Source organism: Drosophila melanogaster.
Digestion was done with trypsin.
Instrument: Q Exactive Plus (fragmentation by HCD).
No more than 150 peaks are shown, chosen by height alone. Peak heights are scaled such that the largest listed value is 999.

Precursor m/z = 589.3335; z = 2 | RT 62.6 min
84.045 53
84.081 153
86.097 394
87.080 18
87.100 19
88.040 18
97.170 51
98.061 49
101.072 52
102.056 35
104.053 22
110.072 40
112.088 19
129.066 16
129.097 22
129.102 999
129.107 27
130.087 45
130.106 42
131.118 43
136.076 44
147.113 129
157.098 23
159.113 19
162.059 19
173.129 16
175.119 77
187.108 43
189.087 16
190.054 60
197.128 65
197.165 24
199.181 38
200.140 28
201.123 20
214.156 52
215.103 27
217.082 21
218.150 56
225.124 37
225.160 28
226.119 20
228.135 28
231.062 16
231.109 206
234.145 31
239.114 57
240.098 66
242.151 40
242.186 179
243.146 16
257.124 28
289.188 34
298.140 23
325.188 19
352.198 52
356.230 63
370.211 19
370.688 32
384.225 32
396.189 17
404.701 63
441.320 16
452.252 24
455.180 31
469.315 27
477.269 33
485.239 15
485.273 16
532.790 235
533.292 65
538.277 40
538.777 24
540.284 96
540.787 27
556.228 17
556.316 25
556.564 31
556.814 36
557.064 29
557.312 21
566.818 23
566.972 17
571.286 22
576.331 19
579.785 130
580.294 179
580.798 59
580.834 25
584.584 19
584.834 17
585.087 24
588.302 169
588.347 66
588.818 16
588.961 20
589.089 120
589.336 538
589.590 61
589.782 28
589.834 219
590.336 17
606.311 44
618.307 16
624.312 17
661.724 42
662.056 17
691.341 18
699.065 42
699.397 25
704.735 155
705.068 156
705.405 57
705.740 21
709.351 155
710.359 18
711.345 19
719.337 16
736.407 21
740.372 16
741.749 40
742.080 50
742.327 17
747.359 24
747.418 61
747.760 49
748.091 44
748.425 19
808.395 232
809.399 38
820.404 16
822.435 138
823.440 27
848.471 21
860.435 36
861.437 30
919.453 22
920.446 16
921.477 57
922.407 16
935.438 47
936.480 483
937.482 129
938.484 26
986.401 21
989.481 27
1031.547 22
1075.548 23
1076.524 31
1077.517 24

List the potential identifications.
LKNIEQYAAK 0.99

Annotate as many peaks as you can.
y1-H2O (129.102), prec²⁺ (589.336), y8 (936.480), L/I immonium (86.097), y9²⁺ (532.790), prec²⁺ M+1 (589.834), b2 (242.186), y6 (709.351), K-NH3 immonium (84.081), y7 (822.435), y8 M+1 (937.482), y1 (147.113), y9²⁺ M+1 (533.292), b3 (356.230), y2 (218.150), E-H2O immonium (84.045), Q immonium (101.072), y1-NH3 (130.087), Y immonium (136.076), y1-H2O M+1 (130.106), E immonium (102.056), y3 (289.188), y2-H2O (200.140), b2-NH3 (225.160), y7 M+1 (823.440), b4 (469.315), y8 M+2 (938.484), y4 (452.252), b9 (1031.547), y8-NH3 (919.453), y2-NH3 (201.123), L/I immonium M+1 (87.100), y6-H2O (691.341), y6 M+1 (710.359), prec²⁺ M+2 (590.336), a4 (441.320), int. KNIE (485.273), int. NIEQ (485.239)
Probably co-isolated: QLDDVEGSVSK, charge 2, m/z 588.79; its peaks: y2 (234.145), b2 (242.151), y5 (477.269), y6 (606.311), y8 (820.404), y9 (935.438)